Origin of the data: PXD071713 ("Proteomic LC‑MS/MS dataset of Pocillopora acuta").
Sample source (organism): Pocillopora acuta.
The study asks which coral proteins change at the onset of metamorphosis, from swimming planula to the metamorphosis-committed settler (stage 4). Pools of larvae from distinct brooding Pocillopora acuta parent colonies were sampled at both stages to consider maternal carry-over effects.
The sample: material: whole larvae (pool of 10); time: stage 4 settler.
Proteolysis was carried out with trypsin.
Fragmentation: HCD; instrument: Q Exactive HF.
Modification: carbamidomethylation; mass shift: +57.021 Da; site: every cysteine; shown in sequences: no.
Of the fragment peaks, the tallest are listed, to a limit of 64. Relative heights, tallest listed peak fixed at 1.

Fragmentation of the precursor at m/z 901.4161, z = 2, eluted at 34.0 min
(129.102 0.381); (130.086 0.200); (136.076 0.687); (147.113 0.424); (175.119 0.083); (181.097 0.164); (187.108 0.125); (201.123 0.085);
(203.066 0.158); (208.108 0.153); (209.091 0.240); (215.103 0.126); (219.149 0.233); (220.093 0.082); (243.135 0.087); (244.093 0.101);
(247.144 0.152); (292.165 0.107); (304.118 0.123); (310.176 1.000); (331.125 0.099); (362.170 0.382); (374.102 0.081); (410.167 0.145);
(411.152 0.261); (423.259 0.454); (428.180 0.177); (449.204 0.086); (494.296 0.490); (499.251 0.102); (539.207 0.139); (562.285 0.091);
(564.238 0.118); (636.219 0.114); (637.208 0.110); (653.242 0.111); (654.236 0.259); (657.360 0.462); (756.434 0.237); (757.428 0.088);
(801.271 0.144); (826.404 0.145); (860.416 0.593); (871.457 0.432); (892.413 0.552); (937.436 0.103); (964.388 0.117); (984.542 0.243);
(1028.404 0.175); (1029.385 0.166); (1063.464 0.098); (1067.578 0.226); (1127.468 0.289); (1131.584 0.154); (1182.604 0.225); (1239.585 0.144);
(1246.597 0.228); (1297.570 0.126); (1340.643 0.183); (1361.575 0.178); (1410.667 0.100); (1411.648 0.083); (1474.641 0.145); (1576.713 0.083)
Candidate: QPSDQDM[+15.9949]LDVYALYK
ID confidence: likely
Peaks accounted for:
* 147.113 = y1+
* 310.176 = y2+
* 423.259 = y3+
* 494.296 = y4+
* 657.360 = y5+
* 756.434 = y6+
* 871.457 = y7+
* 984.542 = y8+
* 1131.584 = y9+
* 1246.597 = y10+
* 1576.713 = y13+
* 428.180 = b4+
* 129.102 = y1-H2O+
* 130.086 = y1-NH3+
* 292.165 = y2-H2O+
* 1067.578 = y9-CH4SO+
* 1182.604 = y10-CH4SO+
* 208.108 = b2-H2O+
* 209.091 = b2-NH3+
* 410.167 = b4-H2O+
* 411.152 = b4-NH3+
* 539.207 = b5-NH3+
* 653.242 = b6-H2O+
* 654.236 = b6-NH3+
* 801.271 = b7-NH3+
* 1028.404 = b9-H2O+
* 1029.385 = b9-NH3+
* 1127.468 = b10-H2O+
* 1361.575 = b12-H2O+
* 1474.641 = b13-H2O+
* 892.413 = p-H2O++
* 187.108 = int(DV-CO)
* 203.066 = int(SD)
* 215.103 = int(DV)
* 244.093 = int(DQ)
* 331.125 = int(SDQ)
* 449.204 = int(DVYA)
* 136.076 = immonium Y